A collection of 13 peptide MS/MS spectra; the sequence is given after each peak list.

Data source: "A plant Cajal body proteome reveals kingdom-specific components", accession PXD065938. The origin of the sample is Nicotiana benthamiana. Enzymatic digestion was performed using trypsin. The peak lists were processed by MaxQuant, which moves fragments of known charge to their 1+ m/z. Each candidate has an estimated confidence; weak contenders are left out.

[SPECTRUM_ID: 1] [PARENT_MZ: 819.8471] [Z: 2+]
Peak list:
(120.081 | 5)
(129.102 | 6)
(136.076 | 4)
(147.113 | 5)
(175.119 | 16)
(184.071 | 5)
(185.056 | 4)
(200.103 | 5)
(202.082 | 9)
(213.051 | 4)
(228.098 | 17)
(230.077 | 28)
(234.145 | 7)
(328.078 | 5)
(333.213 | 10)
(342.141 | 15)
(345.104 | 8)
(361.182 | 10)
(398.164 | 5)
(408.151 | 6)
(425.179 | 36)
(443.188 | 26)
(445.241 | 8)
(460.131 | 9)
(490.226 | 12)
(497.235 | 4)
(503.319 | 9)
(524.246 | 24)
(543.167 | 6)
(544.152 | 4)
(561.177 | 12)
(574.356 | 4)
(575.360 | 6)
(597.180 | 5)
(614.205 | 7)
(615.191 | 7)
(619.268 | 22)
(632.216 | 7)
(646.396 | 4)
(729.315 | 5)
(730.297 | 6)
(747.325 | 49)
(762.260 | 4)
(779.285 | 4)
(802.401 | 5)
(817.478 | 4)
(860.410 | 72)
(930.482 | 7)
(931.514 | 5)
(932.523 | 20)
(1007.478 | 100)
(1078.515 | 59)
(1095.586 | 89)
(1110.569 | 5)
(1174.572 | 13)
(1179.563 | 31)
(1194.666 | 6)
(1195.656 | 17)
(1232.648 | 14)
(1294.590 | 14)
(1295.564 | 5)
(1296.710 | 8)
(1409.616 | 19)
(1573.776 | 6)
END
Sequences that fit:
1) NDDDTAFLQEEADR (prob. 0.99)
Modified residues: none | Chemical formula: C66H99N19O30 | Theoretical neutral mass: 1637.6805 Da
Explained peaks:
ion	m/z
y8	1007.48
y7	860.41
y9	1078.52
y6	747.33
y10	1179.56
b2	230.08
y5	619.27
y12	1409.62
y1	175.12
y11	1294.59
y4	490.23
b5	561.18
y3	361.18
b4	460.13
a2	202.08
b3	345.10
b6-NH3	615.19
b6	632.22
b6-H2O	614.21
b5-H2O	543.17
y6-NH3	730.30
F immonium	120.08
y6-H2O	729.32
b3-NH3	328.08
b5-NH3	544.15
b7	779.29
b2-NH3	213.05
b7-NH3	762.26

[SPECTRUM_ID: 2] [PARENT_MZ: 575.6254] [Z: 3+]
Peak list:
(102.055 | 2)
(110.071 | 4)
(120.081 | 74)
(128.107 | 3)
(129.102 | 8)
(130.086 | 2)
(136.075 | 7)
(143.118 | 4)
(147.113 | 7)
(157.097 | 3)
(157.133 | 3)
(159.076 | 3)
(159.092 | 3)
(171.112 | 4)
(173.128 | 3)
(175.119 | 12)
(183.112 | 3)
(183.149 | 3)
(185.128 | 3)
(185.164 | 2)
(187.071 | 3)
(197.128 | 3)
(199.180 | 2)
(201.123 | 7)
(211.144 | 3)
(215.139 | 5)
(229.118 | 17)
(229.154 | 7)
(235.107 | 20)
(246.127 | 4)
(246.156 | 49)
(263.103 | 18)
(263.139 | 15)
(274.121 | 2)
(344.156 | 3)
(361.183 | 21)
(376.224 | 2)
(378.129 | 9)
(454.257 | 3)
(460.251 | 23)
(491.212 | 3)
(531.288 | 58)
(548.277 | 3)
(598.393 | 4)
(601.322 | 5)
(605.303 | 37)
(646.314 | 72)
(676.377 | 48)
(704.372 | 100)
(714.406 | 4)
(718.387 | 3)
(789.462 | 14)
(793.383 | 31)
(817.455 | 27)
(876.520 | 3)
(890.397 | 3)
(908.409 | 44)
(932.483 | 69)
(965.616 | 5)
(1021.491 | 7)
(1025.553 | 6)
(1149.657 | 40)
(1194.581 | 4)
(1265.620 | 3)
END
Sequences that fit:
1) LRDYGVLDFDAVDAR (prob. 0.99)
Modified residues: none | Chemical formula: C76H117N21O25 | Theoretical neutral mass: 1723.8529 Da
Explained peaks:
ion	m/z
b6	704.37
F immonium	120.08
y6	646.31
b8	932.48
y5	531.29
y2	246.16
a6	676.38
y8	908.41
b5	605.30
y7	793.38
b7	817.46
y4	460.25
y3	361.18
internal DF-CO	235.11
internal DF	263.10
internal LD	229.12
a7	789.46
y1	175.12
internal DFD	378.13
internal GV-CO	129.10
y9	1021.49
Y immonium	136.08
internal LD-CO	201.12
b10	1194.58
internal AV-CO	143.12
internal AV	171.11
y8-H2O	890.40
b11	1265.62
b4	548.28
internal LDFD	491.21
internal GV	157.10
internal DA	187.07
y3-NH3	344.16
internal DA-CO	159.08

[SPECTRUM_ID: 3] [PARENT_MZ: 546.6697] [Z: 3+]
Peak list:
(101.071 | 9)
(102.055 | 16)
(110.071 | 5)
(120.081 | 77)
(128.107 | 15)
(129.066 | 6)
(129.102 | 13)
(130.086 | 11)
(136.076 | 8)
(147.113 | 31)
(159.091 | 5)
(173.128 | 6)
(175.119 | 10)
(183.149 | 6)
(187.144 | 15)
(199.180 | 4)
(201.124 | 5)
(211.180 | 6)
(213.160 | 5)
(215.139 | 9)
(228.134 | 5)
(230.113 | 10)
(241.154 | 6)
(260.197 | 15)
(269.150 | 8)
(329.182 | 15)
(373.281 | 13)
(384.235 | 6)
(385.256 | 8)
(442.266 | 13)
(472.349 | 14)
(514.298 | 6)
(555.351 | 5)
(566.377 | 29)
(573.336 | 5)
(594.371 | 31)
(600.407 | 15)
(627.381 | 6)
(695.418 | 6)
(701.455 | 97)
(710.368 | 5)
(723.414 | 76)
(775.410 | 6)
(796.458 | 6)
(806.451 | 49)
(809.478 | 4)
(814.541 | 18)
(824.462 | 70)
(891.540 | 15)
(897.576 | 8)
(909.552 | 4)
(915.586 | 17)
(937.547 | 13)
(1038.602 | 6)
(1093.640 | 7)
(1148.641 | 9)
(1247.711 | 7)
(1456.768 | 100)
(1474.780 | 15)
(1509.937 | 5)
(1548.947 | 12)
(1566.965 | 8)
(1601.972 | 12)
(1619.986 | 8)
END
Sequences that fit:
1) AGVRPIETLTQVLIK (prob. 0.99)
Modified residues: none | Chemical formula: C74H132N20O21 | Theoretical neutral mass: 1636.9876 Da
Explained peaks:
ion	m/z
y6	701.46
b7	723.41
b8	824.46
b8-H2O	806.45
b6	594.37
y1	147.11
a6	566.38
y7	814.54
y8	915.59
E immonium	102.06
y3++	187.14
y5	600.41
internal TQV	329.18
y2	260.20
y4	472.35
y3	373.28
y1-H2O	129.10
b9	937.55
internal LTQV	442.27
y14-H2O	1548.95
y1-NH3	130.09
internal TQ	230.11
internal TL	215.14
a2	101.07
b11-H2O	1148.64
y8-H2O	897.58
y14	1566.97
b12-H2O	1247.71
a7	695.42
b4	384.24
b10	1038.60
b2	129.07
b3	228.13
internal VL	213.16
y13	1509.94
a9	909.55

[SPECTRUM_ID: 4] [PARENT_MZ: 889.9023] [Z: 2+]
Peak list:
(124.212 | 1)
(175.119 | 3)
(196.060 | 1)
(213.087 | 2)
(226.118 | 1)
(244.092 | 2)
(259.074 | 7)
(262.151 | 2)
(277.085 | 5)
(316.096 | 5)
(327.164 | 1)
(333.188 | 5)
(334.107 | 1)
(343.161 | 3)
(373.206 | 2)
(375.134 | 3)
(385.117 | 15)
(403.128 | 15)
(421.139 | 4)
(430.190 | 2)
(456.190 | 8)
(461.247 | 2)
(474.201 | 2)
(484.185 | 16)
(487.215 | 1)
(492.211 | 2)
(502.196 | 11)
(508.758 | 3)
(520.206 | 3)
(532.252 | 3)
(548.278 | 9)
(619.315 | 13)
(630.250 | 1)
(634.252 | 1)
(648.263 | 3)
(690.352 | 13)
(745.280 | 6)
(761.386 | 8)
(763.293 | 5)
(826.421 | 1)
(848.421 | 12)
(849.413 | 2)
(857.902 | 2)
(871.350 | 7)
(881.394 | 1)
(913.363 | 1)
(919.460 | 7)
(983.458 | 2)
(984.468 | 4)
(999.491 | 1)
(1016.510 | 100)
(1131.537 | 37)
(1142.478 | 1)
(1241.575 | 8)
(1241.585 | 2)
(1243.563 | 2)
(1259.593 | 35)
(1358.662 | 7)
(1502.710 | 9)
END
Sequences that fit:
1) EM[Oxidation]GSVQDPASAAASQASR (prob. 0.99)
Modified residues: oxidation on M2 | Chemical formula: C69H115N23O30S | Theoretical neutral mass: 1777.7901 Da
Explained peaks:
ion	m/z
y11	1016.51
y12	1131.54
y13	1259.59
b4-H2O	403.13
y6	619.32
y7	690.35
y9	848.42
b5-H2O	502.20
y5	548.28
y16	1502.71
y8	761.39
y10	919.46
b2-H2O	259.07
y14	1358.66
b7-H2O	745.28
y3	333.19
b2	277.09
b7	763.29
b3-H2O	316.10
b4	421.14
b5	520.21
b6	648.26
y1	175.12
y11++	508.76
internal VQD	343.16
b2-CH4SO	213.09
y2	262.15
internal QD	244.09
y13-H2O	1241.59
a5	492.21
y4	461.25
prec-CH4SO++	857.90
internal SVQD	430.19
b3	334.11
y11-NH3	999.49
b9-H2O	913.36
b12-H2O	1142.48
prec-NH3++	881.39
b6-H2O	630.25
internal PASA	327.16

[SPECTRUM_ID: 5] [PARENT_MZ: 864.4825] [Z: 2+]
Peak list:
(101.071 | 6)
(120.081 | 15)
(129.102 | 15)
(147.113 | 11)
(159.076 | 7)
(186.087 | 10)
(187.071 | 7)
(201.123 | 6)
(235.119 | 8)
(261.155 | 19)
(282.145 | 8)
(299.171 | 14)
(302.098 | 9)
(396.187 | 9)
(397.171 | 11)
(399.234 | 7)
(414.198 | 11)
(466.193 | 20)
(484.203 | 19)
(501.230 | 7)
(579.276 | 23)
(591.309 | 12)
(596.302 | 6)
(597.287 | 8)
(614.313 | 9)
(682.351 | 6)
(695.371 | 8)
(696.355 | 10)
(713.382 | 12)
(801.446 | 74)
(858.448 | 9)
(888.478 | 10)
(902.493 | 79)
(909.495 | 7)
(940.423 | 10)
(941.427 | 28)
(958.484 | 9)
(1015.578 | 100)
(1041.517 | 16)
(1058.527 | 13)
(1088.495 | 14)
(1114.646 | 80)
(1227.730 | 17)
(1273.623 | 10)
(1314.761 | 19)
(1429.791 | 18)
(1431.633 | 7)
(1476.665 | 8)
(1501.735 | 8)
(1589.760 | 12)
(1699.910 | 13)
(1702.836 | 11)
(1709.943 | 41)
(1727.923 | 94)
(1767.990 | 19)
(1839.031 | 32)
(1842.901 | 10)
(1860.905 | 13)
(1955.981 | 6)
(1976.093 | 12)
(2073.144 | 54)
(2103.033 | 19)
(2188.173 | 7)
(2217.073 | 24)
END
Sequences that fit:
1) QGLDSLVITPISQASAK (prob. 0.99)
Modified residues: none | Chemical formula: C75H130N20O26 | Theoretical neutral mass: 1726.9465 Da
Explained peaks:
ion	m/z
y10	1015.58
y11	1114.65
y9	902.49
y8	801.45
b5-NH3	484.20
y13	1314.76
y14	1429.79
y12	1227.73
y1-H2O	129.10
b3	299.17
b7	713.38
y6	591.31
b4	414.20
y1	147.11
b4-NH3	397.17
b7-NH3	696.36
b2	186.09
b6	614.31
b4-H2O	396.19
b7-H2O	695.37
b3-NH3	282.15
b6-NH3	597.29
b5	501.23
b9-H2O	909.50
internal AS	159.08
a1	101.07
y2-NH3	201.12
b6-H2O	596.30

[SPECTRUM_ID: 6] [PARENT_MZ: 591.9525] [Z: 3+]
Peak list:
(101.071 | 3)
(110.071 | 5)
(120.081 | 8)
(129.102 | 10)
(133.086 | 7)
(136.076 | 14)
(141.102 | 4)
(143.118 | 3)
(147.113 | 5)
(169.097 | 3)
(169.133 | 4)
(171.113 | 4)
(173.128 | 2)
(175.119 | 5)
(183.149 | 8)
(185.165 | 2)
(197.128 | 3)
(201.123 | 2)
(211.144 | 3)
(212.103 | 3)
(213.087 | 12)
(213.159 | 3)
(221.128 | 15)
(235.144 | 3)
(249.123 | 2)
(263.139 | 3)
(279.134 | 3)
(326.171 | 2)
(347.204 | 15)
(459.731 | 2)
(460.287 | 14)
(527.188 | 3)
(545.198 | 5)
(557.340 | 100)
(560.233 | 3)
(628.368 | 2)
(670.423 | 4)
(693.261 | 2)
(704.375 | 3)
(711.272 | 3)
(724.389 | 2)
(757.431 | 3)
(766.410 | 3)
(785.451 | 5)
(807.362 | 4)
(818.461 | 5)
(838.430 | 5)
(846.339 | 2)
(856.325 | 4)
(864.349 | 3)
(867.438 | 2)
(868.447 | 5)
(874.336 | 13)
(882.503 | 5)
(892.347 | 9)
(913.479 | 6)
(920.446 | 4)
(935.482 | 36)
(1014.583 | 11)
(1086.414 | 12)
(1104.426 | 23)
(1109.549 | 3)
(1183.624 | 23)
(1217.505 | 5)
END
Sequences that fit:
1) EYDHPSYPDLPIATR (prob. 0.99)
Modified residues: none | Chemical formula: C80H116N20O26 | Theoretical neutral mass: 1772.8370 Da
Explained peaks:
ion	m/z
y5	557.34
b9	1104.43
y3	347.20
y4	460.29
Y immonium	136.08
b7-H2O	874.34
internal PD	213.09
b9-H2O	1086.41
b7	892.35
internal LP-CO	183.15
H immonium	110.07
y8	882.50
y1	175.12
b10	1217.51
b4	545.20
y7	785.45
y6	670.42
b6-H2O	711.27
internal PSYPD	560.23
b4-H2O	527.19
internal LP	211.14
a7	864.35
internal PDL	326.17

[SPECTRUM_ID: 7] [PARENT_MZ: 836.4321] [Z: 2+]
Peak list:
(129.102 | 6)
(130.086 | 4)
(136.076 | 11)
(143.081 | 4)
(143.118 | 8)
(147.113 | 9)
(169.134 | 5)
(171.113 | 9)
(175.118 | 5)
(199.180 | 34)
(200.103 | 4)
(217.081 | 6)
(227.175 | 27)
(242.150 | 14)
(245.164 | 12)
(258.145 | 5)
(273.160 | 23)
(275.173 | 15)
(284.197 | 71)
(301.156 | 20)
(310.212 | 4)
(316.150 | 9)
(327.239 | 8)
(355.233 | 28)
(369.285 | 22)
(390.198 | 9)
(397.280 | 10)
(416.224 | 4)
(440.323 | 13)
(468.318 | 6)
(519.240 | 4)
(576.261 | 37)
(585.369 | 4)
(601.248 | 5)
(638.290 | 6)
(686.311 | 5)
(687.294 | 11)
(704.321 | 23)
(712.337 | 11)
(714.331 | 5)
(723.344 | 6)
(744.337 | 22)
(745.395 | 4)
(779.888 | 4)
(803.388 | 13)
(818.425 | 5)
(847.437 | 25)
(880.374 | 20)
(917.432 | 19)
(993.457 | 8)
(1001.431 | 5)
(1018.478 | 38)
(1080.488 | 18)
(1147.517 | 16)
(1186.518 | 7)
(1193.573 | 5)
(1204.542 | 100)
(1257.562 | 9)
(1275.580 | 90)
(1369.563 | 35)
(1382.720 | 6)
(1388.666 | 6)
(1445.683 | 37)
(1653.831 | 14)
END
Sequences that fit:
1) LLGLAGETNVQGEDQK (prob. 0.99)
Modified residues: none | Chemical formula: C70H118N20O27 | Theoretical neutral mass: 1670.8475 Da
Explained peaks:
ion	m/z
y11	1204.54
y12	1275.58
b3	284.20
y9	1018.48
y14	1445.68
y5	576.26
a2	199.18
internal LGLA	355.23
b2	227.18
y6	704.32
a4	369.29
y8	917.43
y10	1147.52
y2	275.17
internal GLA	242.15
y7	803.39
a5	440.32
y6-NH3	687.29
b4	397.28
y12-H2O	1257.56
internal LG	171.11
y3	390.20
y1	147.11
internal LG-CO	143.12
b5	468.32
y14++	723.34
y13	1388.67
y1-H2O	129.10
y12++	638.29
y2-NH3	258.15
y6-H2O	686.31
y4	519.24
y1-NH3	130.09
y15++	779.89

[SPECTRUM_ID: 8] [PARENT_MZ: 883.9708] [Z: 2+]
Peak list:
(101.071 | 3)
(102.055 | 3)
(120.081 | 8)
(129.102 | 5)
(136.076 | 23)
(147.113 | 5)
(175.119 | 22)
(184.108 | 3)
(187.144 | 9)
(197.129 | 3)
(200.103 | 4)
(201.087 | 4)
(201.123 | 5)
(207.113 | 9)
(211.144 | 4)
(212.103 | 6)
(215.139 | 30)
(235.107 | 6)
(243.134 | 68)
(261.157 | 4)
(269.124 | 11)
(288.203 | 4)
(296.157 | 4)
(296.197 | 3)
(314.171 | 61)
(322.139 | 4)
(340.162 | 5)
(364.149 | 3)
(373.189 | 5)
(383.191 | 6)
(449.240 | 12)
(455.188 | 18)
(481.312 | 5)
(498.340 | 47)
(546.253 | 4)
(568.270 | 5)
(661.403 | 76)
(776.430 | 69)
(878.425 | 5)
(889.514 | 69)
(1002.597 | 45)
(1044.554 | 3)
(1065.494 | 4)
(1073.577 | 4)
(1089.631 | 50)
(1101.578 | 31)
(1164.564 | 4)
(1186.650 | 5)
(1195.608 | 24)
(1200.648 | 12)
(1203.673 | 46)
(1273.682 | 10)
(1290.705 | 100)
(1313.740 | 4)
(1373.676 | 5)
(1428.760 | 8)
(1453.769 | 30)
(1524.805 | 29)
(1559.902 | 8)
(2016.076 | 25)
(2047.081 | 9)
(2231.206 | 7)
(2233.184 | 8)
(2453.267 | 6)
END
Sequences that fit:
1) LEAYSNSLIDYPLIR (prob. 0.99)
Modified residues: none | Chemical formula: C81H127N19O25 | Theoretical neutral mass: 1765.9251 Da
Explained peaks:
ion	m/z
y11	1290.71
y5	661.40
y7	889.51
y6	776.43
b2	243.13
b3	314.17
y9	1089.63
y4	498.34
y10	1203.67
y8	1002.60
y12	1453.77
a2	215.14
y13	1524.81
Y immonium	136.08
y1	175.12
y11-NH3	1273.68
internal AY-CO	207.11
internal AY	235.11
y10-NH3	1186.65
internal SL	201.12
y4-NH3	481.31
b8	878.43
internal EA	201.09
b3-H2O	296.16
internal PL	211.14
y2	288.20
internal AYS	322.14
b5-H2O	546.25
E immonium	102.06
internal EAY	364.15

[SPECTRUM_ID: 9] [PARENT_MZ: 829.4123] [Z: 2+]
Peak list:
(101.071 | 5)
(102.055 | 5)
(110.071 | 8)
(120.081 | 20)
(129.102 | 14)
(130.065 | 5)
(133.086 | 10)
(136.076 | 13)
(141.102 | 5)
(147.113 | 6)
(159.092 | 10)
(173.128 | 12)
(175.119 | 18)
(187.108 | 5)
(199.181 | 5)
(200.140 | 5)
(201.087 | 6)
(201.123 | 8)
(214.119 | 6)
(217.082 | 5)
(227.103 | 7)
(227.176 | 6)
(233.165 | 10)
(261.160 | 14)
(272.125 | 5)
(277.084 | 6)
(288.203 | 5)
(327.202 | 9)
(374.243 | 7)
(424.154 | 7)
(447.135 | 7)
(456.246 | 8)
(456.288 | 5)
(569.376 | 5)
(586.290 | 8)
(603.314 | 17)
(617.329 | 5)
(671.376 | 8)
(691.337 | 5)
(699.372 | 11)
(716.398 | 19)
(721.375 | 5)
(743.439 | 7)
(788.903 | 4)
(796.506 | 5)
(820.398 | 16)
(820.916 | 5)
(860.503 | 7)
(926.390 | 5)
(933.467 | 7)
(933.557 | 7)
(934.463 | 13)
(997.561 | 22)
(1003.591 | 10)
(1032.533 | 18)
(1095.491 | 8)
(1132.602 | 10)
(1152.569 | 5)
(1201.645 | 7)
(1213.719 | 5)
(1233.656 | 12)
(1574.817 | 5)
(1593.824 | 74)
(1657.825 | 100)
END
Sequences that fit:
1) SEDDLTHQLAM[Oxidation]IIR (prob. 0.90)
Modified residues: oxidation on M11 | Chemical formula: C69H116N20O25S | Theoretical neutral mass: 1656.8141 Da
Explained peaks:
ion	m/z
prec	1657.83
y8	997.56
y1	175.12
H immonium	110.07
b4	447.14
y7	860.50
y8-CH4SO	933.56
E immonium	102.06
Q immonium	101.07
y2	288.20
b2	217.08
y7-CH4SO	796.51
b8	926.39
y12++	721.38

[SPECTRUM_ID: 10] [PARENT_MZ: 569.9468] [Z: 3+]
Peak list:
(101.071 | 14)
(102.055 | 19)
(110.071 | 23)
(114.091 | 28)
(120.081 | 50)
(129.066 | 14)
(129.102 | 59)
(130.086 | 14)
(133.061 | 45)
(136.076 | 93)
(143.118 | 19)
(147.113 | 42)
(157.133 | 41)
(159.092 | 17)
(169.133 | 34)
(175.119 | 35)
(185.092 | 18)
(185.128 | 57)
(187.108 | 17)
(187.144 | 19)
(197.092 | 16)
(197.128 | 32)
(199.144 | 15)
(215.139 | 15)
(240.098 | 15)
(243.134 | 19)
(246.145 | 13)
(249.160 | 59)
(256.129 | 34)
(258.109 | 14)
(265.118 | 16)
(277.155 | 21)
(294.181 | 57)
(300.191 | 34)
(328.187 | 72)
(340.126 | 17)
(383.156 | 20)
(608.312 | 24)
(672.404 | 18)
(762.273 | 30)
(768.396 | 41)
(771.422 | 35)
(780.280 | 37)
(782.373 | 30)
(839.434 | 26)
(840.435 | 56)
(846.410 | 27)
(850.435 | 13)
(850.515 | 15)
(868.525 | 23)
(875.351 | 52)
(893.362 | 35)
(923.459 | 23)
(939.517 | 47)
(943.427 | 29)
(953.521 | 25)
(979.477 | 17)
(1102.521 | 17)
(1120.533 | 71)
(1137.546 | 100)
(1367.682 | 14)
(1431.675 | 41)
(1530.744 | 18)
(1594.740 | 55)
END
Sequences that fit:
1) LYSDHLESLQVM[Oxidation]EK (prob. 0.90)
Modified residues: oxidation on M12 | Chemical formula: C74H118N18O26S | Theoretical neutral mass: 1706.8185 Da
Explained peaks:
ion	m/z
Y immonium	136.08
a2	249.16
y1-H2O	129.10
y13	1594.74
y1	147.11
y12	1431.68
H immonium	110.07
b2	277.16
E immonium	102.06
y13-CH4SO	1530.74
y8	979.48
Q immonium	101.07
y1-NH3	130.09
y12-CH4SO	1367.68
y7	850.44

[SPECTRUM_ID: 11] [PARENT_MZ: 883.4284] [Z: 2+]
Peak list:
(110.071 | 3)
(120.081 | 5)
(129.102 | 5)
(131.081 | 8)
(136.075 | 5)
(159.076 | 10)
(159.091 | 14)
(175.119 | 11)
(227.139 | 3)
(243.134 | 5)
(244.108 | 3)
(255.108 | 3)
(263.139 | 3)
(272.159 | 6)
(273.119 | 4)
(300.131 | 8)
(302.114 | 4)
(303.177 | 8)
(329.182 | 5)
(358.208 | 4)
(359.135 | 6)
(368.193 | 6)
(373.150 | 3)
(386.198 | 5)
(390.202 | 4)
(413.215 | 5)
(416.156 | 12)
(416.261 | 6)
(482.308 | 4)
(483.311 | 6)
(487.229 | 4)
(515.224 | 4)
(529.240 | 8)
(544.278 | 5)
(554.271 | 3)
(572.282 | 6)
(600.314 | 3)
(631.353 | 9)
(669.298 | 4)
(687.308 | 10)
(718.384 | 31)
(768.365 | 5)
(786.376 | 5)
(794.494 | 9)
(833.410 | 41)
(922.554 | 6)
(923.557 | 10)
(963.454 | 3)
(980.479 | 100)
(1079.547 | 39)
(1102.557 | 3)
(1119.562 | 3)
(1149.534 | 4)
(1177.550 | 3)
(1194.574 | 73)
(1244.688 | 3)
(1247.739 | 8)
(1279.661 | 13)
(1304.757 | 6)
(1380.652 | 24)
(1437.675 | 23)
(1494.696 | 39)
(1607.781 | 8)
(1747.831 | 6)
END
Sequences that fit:
1) SALGGWDVFDSSQLQR (prob. 0.99)
Modified residues: none | Chemical formula: C77H116N22O26 | Theoretical neutral mass: 1764.8431 Da
Explained peaks:
ion	m/z
y8	980.48
y10	1194.57
y7	833.41
y13	1494.70
y9	1079.55
y6	718.38
y11	1380.65
y12	1437.68
W immonium	159.09
internal GGWD	416.16
y1	175.12
b7	687.31
b2	159.08
y5	631.35
y14	1607.78
y2	303.18
a2	131.08
b6	572.28
y3	416.26
b3	272.16
internal GWD	359.14
b5-H2O	368.19
F immonium	120.08
b8	786.38
b8-H2O	768.37
b4	329.18
internal WD	302.11
b7-H2O	669.30
y8-NH3	963.45
y10-NH3	1177.55
internal GW	244.11
b6-H2O	554.27

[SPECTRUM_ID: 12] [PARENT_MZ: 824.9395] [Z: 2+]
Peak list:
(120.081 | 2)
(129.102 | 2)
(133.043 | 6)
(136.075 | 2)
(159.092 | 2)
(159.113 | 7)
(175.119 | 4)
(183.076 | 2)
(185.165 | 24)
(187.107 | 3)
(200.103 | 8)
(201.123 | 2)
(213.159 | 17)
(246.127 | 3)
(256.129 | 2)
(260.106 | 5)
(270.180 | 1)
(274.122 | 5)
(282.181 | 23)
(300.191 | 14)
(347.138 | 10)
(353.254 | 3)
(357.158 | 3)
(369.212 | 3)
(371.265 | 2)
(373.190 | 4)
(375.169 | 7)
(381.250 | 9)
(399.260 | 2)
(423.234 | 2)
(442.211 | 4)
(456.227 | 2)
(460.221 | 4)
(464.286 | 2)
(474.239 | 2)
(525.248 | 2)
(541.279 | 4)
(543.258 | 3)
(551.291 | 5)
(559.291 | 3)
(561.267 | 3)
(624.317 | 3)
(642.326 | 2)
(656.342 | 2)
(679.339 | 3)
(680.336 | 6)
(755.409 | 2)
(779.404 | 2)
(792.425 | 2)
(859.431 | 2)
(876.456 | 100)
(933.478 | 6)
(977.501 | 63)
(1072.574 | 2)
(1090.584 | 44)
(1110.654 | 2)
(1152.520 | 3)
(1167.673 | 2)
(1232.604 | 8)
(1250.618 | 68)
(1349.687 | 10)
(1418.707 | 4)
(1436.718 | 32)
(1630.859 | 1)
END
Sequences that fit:
1) VISVC[Carbamidomethyl]LTPVEQFTR (prob. 0.99)
Modified residues: carbamidomethylation on C5 | Chemical formula: C73H121N19O22S | Theoretical neutral mass: 1647.8654 Da
Explained peaks:
ion	m/z
y7	876.46
y10	1250.62
y8	977.50
y9	1090.58
y12	1436.72
a2	185.17
b3-H2O	282.18
b2	213.16
b3	300.19
internal SVC[Carbamidomethyl]	347.14
y11	1349.69
b4-H2O	381.25
y10-H2O	1232.60
internal SV-CO	159.11
internal C[Carbamidomethyl]LT	375.17
C(cam) immonium	133.04
y5	680.34
internal C[Carbamidomethyl]L	274.12
y4	551.29
internal VC[Carbamidomethyl]	260.11
y12-H2O	1418.71
internal VC[Carbamidomethyl]L	373.19
y1	175.12
internal ISVC[Carbamidomethyl]	460.22
b5-H2O	541.28
internal SV	187.11
internal C[Carbamidomethyl]L-CO	246.13
internal C[Carbamidomethyl]LT-H2O	357.16
b5	559.29
y9-H2O	1072.57
a4	371.27
y7-NH3	859.43
F immonium	120.08
y3	423.23
b4	399.26
internal VC[Carbamidomethyl]LT	474.24
internal IS	201.12
b7-H2O	755.41
y6	779.40

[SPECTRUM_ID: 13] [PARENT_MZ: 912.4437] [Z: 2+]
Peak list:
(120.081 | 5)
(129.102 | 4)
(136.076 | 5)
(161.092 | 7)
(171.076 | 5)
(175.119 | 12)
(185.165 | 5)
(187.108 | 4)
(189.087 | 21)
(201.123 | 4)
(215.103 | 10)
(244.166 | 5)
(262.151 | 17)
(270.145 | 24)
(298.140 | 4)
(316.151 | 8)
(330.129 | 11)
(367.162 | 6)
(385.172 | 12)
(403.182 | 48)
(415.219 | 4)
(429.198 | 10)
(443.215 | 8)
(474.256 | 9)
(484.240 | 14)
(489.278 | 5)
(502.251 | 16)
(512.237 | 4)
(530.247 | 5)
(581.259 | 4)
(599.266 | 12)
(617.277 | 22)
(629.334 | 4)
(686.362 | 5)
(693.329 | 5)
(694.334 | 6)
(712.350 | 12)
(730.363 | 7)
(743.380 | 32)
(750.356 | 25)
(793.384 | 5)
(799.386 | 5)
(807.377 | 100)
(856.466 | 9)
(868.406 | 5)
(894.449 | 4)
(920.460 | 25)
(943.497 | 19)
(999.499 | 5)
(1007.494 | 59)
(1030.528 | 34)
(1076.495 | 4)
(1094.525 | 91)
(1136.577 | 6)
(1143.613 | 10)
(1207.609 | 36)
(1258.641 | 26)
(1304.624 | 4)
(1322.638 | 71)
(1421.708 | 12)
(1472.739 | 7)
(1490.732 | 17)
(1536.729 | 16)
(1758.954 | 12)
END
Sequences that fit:
1) STVDVDLSSLGGGM[Oxidation]NISR (prob. 0.99)
Modified residues: oxidation on M14 | Chemical formula: C73H126N22O30S | Theoretical neutral mass: 1822.8731 Da
Explained peaks:
ion	m/z
y8	807.38
y11	1094.53
y13	1322.64
y10	1007.49
b4	403.18
y12	1207.61
y11-CH4SO	1030.53
y8-CH4SO	743.38
y13-CH4SO	1258.64
y9	920.46
y7	750.36
b3-H2O	270.15
b6	617.28
b2	189.09
y10-CH4SO	943.50
y2	262.15
b5	502.25
y15	1536.73
b5-H2O	484.24
b7-H2O	712.35
b4-H2O	385.17
b6-H2O	599.27
y1	175.12
y14	1421.71
internal DVD	330.13
y12-CH4SO	1143.61
internal VDVD	429.20
internal VD	215.10
y9-CH4SO	856.47
a5	474.26
internal DVDL	443.22
internal TVD	316.15
b7	730.36
a2	161.09
y15-CH4SO	1472.74
y7-CH4SO	686.36
y6	693.33
b10-H2O	999.50
b2-H2O	171.08
y4	489.28
b8-H2O	799.39
internal TV	201.12
internal VD-CO	187.11
y6-CH4SO	629.33
internal TVD-H2O	298.14
y13-H2O	1304.62
internal TVDV	415.22